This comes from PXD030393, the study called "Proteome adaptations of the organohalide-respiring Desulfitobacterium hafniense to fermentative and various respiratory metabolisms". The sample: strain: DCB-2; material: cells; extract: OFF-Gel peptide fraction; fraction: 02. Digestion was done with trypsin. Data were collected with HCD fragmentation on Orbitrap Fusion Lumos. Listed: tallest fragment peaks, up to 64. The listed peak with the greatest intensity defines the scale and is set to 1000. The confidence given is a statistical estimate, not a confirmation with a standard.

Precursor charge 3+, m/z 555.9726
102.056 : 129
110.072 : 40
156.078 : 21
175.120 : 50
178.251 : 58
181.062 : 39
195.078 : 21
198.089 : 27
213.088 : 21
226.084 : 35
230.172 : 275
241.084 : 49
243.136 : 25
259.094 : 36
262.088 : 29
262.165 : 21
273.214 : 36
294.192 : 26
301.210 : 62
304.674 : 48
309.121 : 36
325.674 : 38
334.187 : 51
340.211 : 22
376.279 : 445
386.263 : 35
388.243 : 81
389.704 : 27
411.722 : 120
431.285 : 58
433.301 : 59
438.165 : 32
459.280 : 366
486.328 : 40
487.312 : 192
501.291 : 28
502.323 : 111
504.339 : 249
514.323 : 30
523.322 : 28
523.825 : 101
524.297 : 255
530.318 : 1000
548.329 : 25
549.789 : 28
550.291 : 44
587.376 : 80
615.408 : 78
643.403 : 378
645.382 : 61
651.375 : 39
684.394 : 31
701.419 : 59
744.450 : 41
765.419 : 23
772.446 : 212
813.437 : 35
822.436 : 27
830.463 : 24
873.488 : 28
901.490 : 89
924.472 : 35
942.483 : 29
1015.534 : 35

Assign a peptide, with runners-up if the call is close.
(tmt)-ASAAIEENM(ox)QK(tmt)
Certainty: firm, 99%
Competing matches: nothing close

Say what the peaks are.
102.056 imm E, 230.172 whole tag, 241.084 EE-H2O internal, 243.136 IE internal, 259.094 EE internal, 262.088 NM(ox) internal, 273.214 a1, 301.210 b1, 376.279 y1, 388.243 b2, 431.285 a3, 459.280 b3, 486.328 y2-H2O, 487.312 y2-NH3, 502.323 a4, 504.339 y2, 530.318 b4, 550.291 parent-NH3+++, 587.376 y3-CH4SO, 615.408 a5, 643.403 b5, 651.375 y3, 701.419 y4-CH4SO, 744.450 a6, 765.419 y4, 772.446 b6, 830.463 y5-CH4SO, 901.490 b7, 1015.534 b8

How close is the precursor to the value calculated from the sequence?
+9.0 ppm, based on a calculated m/z of 555.9676.

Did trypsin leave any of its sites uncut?
No missed cleavages.

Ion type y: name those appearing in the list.
y1, y2, y3 and y4.

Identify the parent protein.
Alanine--glyoxylate transaminase (Dhaf_4850, B8G0A9), residues 168 to 178.